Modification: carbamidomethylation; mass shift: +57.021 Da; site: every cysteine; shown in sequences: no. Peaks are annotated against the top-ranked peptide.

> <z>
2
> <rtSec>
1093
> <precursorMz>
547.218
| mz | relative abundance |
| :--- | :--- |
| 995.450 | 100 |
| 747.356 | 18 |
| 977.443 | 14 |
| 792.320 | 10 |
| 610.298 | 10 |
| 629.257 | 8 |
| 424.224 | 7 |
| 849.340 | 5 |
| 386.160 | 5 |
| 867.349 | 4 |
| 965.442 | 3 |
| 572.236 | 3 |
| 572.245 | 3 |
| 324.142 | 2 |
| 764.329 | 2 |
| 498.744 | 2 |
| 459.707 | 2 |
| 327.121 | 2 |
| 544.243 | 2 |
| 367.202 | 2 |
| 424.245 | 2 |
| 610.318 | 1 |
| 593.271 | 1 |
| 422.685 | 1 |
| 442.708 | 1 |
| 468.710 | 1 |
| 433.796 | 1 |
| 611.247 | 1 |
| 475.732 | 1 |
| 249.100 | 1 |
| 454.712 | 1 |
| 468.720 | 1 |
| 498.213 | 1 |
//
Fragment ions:
367.20	y3+
424.22	y4+
610.30	y5+
747.36	y6+
442.71	y7++
593.27	y5-NH3+
249.10	b2-H3PO4+
386.16	b3-H3PO4+
572.24	b4-H3PO4+
629.26	b5-H3PO4+
792.32	b6-H3PO4+
849.34	b7-H3PO4+
Peptide call: (+42.01)-S(+79.97)HHWGYGK
How sure: very strong, 99%
Modified residues: acetylation on the N-terminus and phosphorylation on S1
Molecular formula: C47H61N14O15P
Matched intensity: 32%
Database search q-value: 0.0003
Neutral mass: 1092.421 Da

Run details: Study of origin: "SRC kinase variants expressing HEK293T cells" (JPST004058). Sample organism: Homo sapiens. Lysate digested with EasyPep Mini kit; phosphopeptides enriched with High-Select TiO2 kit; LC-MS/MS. The proteins underwent trypsin digestion.